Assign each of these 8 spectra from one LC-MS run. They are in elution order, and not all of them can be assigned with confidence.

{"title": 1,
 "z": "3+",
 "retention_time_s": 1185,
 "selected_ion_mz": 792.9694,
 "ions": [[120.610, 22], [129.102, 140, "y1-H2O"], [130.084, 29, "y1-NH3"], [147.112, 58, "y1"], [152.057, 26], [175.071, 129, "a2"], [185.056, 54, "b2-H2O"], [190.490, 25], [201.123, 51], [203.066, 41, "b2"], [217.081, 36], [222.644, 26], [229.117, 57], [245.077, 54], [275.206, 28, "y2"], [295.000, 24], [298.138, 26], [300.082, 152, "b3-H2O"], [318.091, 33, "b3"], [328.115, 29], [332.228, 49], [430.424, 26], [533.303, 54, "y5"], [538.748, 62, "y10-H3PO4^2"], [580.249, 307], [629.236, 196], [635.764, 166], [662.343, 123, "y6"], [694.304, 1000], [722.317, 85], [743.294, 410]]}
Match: DSDENEQEQQS(ph)DTEEGSNKK
Assignment confidence: medium, 75%
Other contenders: DSDENEQEQQSDT(ph)EEGSNKK (very low, 10%); something unlisted (very low, 15%)
These differ only in where the modification sits.

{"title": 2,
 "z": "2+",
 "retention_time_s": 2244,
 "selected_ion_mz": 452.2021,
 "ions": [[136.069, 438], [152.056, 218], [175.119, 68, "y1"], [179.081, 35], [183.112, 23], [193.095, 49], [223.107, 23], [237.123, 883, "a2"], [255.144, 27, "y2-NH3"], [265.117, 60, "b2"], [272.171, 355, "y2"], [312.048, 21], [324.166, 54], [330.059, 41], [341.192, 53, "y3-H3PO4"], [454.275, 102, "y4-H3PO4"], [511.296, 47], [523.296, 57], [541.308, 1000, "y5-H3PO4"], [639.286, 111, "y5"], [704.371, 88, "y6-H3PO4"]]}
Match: TYSLS(ph)PR
Assignment confidence: fairly high, 90%
Other contenders: TYT(ph)VSPR (very low, 10%)

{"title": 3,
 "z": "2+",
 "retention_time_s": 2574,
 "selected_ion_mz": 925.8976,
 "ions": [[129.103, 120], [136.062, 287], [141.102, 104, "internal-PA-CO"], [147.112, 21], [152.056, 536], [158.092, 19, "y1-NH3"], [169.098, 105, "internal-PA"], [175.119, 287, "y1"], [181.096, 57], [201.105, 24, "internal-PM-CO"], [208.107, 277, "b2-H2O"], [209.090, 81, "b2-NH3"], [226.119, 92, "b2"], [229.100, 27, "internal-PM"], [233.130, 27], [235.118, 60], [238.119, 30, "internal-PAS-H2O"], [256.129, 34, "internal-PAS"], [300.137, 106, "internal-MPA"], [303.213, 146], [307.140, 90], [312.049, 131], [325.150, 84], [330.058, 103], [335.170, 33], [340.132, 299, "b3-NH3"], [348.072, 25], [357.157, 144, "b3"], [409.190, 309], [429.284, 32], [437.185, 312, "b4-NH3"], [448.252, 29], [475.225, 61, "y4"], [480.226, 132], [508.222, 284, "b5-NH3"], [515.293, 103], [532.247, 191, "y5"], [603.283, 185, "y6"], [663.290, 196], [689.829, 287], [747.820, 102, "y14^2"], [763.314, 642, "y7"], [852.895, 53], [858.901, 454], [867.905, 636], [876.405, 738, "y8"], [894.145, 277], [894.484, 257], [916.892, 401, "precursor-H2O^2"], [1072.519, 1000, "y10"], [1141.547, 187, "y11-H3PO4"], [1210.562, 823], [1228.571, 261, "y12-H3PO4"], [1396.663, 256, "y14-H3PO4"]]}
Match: QPMPASS(ph)PVIC(cam)AGGQDR
Assignment confidence: fairly high, 95%

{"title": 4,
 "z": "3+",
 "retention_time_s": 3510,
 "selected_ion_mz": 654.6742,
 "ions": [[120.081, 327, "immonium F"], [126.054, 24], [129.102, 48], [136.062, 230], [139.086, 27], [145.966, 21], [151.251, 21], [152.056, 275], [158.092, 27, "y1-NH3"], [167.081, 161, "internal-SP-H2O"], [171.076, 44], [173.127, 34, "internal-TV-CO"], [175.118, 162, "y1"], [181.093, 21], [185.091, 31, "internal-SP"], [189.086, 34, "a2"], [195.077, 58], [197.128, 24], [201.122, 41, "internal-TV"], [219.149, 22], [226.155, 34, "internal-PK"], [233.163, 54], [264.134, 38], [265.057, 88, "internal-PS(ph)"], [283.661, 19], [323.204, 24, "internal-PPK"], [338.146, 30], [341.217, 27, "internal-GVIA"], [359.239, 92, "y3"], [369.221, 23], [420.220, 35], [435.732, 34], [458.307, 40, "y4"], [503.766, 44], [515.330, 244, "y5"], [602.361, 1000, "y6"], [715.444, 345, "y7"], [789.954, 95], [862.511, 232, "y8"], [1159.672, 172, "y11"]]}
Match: ESPS(ph)PPKPTVFISGVIAR
Assignment confidence: medium, 65%
Other contenders: ES(ph)PSPPKPTVFISGVIAR (very low, 25%)
These differ only in where the modification sits.

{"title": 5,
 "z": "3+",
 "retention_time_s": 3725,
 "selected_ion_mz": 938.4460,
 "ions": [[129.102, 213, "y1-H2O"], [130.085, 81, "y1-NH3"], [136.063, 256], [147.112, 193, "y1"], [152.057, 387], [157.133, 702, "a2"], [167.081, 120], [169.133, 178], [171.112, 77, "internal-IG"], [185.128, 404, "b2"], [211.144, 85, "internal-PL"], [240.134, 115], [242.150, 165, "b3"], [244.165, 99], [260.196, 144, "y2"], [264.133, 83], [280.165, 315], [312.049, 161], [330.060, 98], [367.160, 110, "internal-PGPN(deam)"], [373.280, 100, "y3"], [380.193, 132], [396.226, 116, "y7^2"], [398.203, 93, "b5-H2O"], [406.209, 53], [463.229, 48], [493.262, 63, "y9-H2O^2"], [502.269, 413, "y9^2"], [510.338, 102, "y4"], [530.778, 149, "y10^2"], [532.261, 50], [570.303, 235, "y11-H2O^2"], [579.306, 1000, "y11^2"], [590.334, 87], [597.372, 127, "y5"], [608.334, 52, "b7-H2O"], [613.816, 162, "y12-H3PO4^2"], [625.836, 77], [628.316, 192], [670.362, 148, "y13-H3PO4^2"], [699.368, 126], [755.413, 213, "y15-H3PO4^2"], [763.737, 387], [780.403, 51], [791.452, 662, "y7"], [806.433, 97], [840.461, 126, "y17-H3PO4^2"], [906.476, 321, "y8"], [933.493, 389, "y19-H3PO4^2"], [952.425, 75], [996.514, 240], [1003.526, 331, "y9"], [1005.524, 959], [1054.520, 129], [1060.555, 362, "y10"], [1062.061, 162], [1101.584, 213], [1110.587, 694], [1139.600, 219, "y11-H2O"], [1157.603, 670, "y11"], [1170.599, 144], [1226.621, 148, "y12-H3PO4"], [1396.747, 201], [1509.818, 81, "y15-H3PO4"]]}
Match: AIGSSPLGS(ph)GEGLLGLS(ph)PGPN(deam)GHSHLLK
Assignment confidence: fairly high, 90%

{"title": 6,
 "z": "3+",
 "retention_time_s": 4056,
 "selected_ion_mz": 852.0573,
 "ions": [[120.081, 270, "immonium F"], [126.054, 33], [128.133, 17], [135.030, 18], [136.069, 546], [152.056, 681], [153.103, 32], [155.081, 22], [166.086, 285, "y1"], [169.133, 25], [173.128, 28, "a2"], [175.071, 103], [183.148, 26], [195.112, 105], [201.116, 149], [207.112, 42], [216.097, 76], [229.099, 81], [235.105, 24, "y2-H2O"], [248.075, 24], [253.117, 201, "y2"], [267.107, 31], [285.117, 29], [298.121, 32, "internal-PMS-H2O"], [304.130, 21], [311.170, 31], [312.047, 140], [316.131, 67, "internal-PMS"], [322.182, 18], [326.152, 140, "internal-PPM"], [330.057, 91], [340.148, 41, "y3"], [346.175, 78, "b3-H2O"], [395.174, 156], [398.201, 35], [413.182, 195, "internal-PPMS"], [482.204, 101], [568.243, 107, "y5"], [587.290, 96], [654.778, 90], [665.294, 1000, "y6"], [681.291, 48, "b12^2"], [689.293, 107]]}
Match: LSYPPHSVS(ph)PTDINTSLPPMSSF
Assignment confidence: low, 60%
Other contenders: LSYPPHS(ph)VSPTDINTSLPPMSSF (very low, 10%); LSYPPHSVSPT(ph)DINTSLPPMSSF (very low, 5%); LS(ph)YPPHSVSPTDINTSLPPMSSF (very low, 5%); something unlisted (very low, 20%)
These differ only in where the modification sits.

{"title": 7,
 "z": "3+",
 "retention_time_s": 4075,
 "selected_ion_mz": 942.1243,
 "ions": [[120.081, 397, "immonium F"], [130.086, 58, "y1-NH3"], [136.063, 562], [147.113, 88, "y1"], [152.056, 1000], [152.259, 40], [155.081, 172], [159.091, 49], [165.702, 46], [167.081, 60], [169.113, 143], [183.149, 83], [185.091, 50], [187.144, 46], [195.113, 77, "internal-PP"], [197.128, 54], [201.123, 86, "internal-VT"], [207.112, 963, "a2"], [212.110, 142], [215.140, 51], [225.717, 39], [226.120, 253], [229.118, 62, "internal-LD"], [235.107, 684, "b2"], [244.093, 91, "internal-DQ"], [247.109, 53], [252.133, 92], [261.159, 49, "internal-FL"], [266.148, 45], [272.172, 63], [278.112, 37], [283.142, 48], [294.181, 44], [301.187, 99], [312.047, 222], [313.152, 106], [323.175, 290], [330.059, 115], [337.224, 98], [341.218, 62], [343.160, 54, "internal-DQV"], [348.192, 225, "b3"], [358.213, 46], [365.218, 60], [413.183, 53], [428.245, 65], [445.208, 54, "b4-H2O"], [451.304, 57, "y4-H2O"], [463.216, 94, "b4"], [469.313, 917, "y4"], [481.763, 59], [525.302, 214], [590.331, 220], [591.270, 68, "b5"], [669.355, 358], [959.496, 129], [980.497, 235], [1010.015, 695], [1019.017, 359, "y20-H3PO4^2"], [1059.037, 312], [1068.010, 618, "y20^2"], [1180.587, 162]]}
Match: SFLDQVTGFLGEHGQLDGLSSS(ph)PPKK
Assignment confidence: low, 60%
Other contenders: SFLDQVTGFLGEHGQLDGLS(ph)SSPPKK (very low, 15%); SFLDQVTGFLGEHGQLDGLSS(ph)SPPKK (very low, 15%)
These differ only in where the modification sits.

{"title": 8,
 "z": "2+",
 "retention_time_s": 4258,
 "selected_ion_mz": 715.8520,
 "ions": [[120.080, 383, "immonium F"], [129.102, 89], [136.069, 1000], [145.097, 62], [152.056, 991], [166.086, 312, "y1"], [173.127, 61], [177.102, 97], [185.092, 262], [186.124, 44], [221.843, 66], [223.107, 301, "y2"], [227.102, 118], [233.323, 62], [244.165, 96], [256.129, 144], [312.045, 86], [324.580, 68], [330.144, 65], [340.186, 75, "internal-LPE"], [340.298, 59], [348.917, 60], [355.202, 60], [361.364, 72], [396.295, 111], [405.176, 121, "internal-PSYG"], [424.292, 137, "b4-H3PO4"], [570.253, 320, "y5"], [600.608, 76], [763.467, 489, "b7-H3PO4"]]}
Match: KLS(ph)LPEIPSYGF
Assignment confidence: fairly high, 90%

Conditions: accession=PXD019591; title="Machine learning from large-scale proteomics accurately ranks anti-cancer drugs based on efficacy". The analysed material came from Homo sapiens. Digested with trypsin. What were the spectra measured on? Q Exactive Plus.